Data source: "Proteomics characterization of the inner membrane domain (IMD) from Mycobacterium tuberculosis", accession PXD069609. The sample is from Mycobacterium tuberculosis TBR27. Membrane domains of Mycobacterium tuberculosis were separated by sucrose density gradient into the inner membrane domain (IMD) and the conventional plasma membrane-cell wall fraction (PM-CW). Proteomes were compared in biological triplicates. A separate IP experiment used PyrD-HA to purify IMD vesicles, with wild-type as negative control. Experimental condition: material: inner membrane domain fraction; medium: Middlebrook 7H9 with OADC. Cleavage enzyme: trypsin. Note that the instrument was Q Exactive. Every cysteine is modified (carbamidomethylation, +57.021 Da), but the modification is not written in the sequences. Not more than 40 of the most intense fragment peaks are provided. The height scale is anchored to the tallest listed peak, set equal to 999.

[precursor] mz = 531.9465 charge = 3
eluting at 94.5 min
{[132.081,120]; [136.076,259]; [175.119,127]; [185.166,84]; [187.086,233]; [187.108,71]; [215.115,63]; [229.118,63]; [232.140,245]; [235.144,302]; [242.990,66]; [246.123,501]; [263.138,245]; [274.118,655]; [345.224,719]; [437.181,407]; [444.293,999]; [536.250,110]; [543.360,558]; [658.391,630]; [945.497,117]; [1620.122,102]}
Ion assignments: Imm-Y = 136.08, y1 = 175.12, y2-NH3 = 215.12, internal ID = 229.12, y2 = 232.14, internal YV-CO = 235.14, a2 = 246.12, internal YV = 263.14, b2 = 274.12, y3 = 345.22, b3 = 437.18, y4 = 444.29, b4 = 536.25, y5 = 543.36, y6 = 658.39, y9 = 945.50
Proposed peptide: SWYVIDATDVVLGR (confident, 99%)
PTMs: none
Molecular formula: C73H112N18O22
Monoisotopic mass: 1592.8199 Da
Mass error: -1.4 ppm
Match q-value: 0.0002
Neutral mass: 1592.818 Da